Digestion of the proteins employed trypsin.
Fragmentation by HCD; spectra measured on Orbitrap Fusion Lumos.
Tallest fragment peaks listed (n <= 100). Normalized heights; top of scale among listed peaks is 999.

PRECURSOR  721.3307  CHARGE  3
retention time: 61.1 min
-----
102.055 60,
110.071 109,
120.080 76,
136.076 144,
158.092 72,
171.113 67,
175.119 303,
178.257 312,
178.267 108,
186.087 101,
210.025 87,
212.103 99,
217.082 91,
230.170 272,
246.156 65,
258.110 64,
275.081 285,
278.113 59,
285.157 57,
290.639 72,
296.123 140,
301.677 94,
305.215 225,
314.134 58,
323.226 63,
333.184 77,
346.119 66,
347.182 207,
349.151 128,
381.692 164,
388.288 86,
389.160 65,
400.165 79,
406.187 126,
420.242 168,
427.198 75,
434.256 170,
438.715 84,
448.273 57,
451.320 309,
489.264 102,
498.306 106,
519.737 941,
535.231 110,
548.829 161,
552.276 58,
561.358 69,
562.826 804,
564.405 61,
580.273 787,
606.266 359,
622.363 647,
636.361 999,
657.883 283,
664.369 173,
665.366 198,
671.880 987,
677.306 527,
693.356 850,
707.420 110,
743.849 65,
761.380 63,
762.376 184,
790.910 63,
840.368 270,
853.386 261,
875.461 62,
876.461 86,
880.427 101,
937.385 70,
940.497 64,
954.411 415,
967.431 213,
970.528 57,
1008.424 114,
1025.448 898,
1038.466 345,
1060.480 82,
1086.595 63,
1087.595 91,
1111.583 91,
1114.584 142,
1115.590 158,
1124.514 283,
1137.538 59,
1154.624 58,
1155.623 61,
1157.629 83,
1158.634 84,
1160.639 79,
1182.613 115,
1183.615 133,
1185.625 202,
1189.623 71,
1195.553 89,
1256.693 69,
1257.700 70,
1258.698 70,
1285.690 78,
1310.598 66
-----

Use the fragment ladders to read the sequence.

Precursor at m/z 721.3307 and 3+, hence neutral mass 2160.970 Da.

For the y series, read from the C-terminus and start from water plus a proton (19.018):
y1 175.119: +156.101 = R
y2 246.156: +71.037 = A
y3 406.187: +160.031 = C(+57.02)
y4 535.231: +129.044 = E
y5 606.266: +71.035 = A
y6 677.306: +71.040 = A
y7 840.368: +163.062 = Y
y8 954.411: +114.043 = N
y9 1025.448: +71.037 = A
y10 1124.514: +99.066 = V
y11 1195.553: +71.039 = A
MH+ exceeds the last y ion by 966.42, corresponding to a gap of unknown composition

b-ion series, N-terminus onward, starting at 1.007 (a proton):
b1 420.242: +419.235 = D with the terminal +304.21
b2 580.273: +160.031 = C(+57.02)
b3 693.356: +113.083 = L/I
b4 853.386: +160.030 = C(+57.02)
b5 967.431: +114.045 = N
b6 1038.466: +71.035 = A
b7 1137.538: +99.072 = V

The assignment is (tmtpro)-DC(cam)LC(cam)NAVANYAAEC(cam)AR, and calculation gives its mass as 2160.968 Da. The masses do not tell L from I, so that choice is not read from the ladders.

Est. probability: 0.99
Matched peaks: E immonium at 102.055, Y immonium at 136.076, y1-NH3 at 158.092, y1 at 175.119, y2 at 246.156, internal NAV at 285.157, whole tag at 305.215, internal C(cam)NA at 346.119, internal ANY at 349.151, y3-NH3 at 389.160, y3 at 406.187, b1 at 420.242, y4 at 535.231, a2 at 552.276, b2 at 580.273, y5 at 606.266, a3 at 665.366, y6 at 677.306, b3 at 693.356, y7 at 840.368, b4 at 853.386, y8-NH3 at 937.385, y8 at 954.411, b5 at 967.431, y9-NH3 at 1008.424, y9 at 1025.448, b6 at 1038.466, y10 at 1124.514, b7 at 1137.538, y11 at 1195.553